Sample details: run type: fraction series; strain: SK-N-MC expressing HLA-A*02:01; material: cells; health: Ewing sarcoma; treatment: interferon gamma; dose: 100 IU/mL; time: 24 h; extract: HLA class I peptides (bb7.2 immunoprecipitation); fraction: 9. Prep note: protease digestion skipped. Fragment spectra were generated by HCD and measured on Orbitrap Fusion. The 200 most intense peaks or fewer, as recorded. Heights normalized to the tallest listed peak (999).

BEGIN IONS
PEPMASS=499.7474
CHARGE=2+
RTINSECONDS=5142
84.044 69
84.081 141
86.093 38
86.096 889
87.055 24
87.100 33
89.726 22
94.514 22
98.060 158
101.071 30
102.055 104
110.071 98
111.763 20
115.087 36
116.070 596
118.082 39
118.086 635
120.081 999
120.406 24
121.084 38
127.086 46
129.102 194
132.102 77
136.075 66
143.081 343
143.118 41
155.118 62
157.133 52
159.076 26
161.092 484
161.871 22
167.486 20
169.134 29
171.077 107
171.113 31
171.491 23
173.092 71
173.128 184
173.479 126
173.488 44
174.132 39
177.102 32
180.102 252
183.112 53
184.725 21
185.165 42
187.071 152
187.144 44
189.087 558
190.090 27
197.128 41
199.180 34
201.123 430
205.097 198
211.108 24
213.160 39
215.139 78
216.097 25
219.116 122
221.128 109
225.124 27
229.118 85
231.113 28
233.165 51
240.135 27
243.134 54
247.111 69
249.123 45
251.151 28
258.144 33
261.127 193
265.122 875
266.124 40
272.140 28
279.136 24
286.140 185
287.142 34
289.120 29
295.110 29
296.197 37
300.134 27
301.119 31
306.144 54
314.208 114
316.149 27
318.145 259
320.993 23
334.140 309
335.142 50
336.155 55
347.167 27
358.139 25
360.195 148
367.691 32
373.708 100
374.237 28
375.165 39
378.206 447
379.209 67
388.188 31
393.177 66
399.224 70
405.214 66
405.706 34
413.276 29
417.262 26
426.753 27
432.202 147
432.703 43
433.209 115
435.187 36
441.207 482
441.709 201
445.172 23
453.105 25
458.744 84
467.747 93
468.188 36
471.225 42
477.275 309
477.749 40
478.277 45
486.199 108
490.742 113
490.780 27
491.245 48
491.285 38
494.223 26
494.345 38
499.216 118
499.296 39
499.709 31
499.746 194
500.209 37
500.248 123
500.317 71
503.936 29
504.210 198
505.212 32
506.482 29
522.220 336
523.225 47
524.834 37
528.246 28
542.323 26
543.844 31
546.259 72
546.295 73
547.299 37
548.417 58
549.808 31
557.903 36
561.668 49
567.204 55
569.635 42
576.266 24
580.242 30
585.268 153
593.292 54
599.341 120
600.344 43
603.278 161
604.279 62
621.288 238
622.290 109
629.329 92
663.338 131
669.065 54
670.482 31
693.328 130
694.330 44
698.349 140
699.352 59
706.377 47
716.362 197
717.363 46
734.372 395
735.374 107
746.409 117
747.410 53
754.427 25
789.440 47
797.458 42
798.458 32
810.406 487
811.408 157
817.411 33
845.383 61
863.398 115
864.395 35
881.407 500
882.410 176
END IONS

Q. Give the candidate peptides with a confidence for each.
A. {"STFGEVLM[Oxidation]V": 0.99}

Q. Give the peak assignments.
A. 118.086 y(1), 265.122 y(2), 378.206 y(3), 477.275 y(4), 663.338 y(6), 810.406 y(7), 189.087 b(2), 336.155 b(3), 393.177 b(4), 522.220 b(5), 621.288 b(6), 734.372 b(7), 881.407 b(8), 201.123 y(2)-64, 247.111 y(2)-18, 314.208 y(3)-64, 360.195 y(3)-18, 413.276 y(4)-64, 599.341 y(6)-64, 746.409 y(7)-64, 171.077 b(2)-18, 318.145 b(3)-18, 375.165 b(4)-18, 504.210 b(5)-18, 603.278 b(6)-18, 716.362 b(7)-18, 817.411 b(8)-64, 863.398 b(8)-18, 161.092 a(2), 494.223 a(5), 593.292 a(6), 706.377 a(7), 467.747 prec-64^2, 490.742 prec-18^2, 499.746 prec^2, 159.076 int(GE-28), 177.102 int(FG-28), 185.165 int(VL-28), 187.071 int(GE), 205.097 int(FG), 211.108 int(EV-18), 213.160 int(VL), 221.128 int(TF-28), 229.118 int(EV), 231.113 int(TF-18), 249.123 int(TF), 261.127 int(LM[Oxidation]), 286.140 int(GEV), 306.144 int(TFG), 334.140 int(FGE), 399.224 int(GEVL), 433.209 int(FGEV), 435.187 int(TFGE), 84.044 imm(E-18), 86.096 imm(L/I), 102.055 imm(E), 120.081 imm(F), 87.100 imm(L/I) 13C, 121.084 imm(F) 13C, 190.090 b(2) 13C, 266.124 y(2) 13C, 287.142 int(GEV) 13C, 335.142 int(FGE) 13C, 379.209 y(3) 13C, 478.277 y(4) 13C, 491.245 prec-18^2 13C, 500.248 prec^2 13C, 505.212 b(5)-18 13C, 523.225 b(5) 13C, 600.344 y(6)-64 13C, 604.279 b(6)-18 13C, 622.290 b(6) 13C, 717.363 b(7)-18 13C, 735.374 b(7) 13C, 747.410 y(7)-64 13C, 811.408 y(7) 13C, 864.395 b(8)-18 13C, 882.410 b(8) 13C